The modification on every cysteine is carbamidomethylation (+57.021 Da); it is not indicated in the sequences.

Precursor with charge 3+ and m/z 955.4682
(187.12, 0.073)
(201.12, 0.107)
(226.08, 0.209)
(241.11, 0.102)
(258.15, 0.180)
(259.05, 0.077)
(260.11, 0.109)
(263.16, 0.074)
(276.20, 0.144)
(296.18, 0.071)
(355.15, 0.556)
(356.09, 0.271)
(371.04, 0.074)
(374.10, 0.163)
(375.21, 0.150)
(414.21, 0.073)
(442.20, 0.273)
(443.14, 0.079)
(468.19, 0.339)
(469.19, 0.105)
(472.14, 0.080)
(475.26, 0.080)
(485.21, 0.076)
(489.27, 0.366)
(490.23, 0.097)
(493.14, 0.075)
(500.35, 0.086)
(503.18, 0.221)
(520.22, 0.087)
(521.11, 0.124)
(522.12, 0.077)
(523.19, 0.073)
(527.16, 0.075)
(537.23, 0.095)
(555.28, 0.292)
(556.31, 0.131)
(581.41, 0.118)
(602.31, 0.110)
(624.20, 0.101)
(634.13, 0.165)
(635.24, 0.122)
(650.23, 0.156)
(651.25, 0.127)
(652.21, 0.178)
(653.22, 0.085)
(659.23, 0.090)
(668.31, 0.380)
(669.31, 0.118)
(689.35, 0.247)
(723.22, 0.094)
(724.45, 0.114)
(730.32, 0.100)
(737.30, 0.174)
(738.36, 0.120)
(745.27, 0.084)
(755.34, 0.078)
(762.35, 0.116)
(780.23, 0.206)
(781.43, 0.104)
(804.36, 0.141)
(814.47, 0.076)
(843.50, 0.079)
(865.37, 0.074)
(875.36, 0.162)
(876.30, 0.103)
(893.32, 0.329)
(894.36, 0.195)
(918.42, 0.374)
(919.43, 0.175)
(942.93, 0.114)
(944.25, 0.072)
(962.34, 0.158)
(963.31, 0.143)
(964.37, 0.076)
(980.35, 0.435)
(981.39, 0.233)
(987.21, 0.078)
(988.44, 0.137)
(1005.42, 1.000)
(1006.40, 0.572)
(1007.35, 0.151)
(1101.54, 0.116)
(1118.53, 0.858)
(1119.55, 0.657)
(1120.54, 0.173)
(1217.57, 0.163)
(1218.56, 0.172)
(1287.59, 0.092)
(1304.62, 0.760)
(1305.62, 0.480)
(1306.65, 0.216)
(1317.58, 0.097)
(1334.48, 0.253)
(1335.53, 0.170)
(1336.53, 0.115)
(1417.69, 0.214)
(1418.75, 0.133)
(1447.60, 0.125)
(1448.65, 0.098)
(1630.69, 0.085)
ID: EEDFMQLSPQELISVISNDSLNVEK
Probability correct: 0.99
Alternatives: none in contention
Modified residues: none
Mass error: +1.1 ppm
Intensity explained: 59%
Bonds covered: 19 of 24
Source protein: Kelch-like protein 41 (KLHL41, O60662)
Location: 168-192
Neutral mass: 2863.383 Da
Fragment assignments: y2 (276.20) | y3 (375.21) | y4 (489.27) | y5 (602.31) | y6 (689.35) | y7 (804.36) | y8 (918.42) | y9 (1005.42) | y10 (1118.53) | y11 (1217.57) | y12 (1304.62) | y13 (1417.69) | y17(2+) (942.93) | b3 (374.10) | b4 (521.11) | b5 (652.21) | b6 (780.23) | b7 (893.32) | b8 (980.35) | b11 (1334.48) | b12 (1447.60) | b12(2+) (724.45) | y4-NH3 (472.14) | y9-NH3 (988.44) | y10-NH3 (1101.54) | y12-NH3 (1287.59) | b2-H2O (241.11) | b5-H2O (634.13) | b7-H2O (875.36) | b8-H2O (962.34) | b14-NH3 (1630.69) | a4 (493.14) | a5 (624.20) | b4-H2O or y9(2+) (503.18) | y4 13C (490.23) | b5 13C (653.22) | y8 13C (919.43) | b8 13C (981.39) | y9 13C (1006.40) | y10 13C (1119.55) | y12 13C (1305.62) | b11 13C (1335.53) | y13 13C (1418.75) | b12 13C (1448.65)

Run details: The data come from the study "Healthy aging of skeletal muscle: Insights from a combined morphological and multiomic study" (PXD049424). Sample source (organism): Homo sapiens. The sample: material: skeletal muscle biopsy; clinical group: healthy (no neuromuscular disorder); extract: whole tissue protein lysate, tryptic digest. Protease: trypsin. Precursors were fragmented using HCD; instrument: Orbitrap Fusion Lumos. Low-resolution MS/MS; allow 0.5 m/z on fragment masses.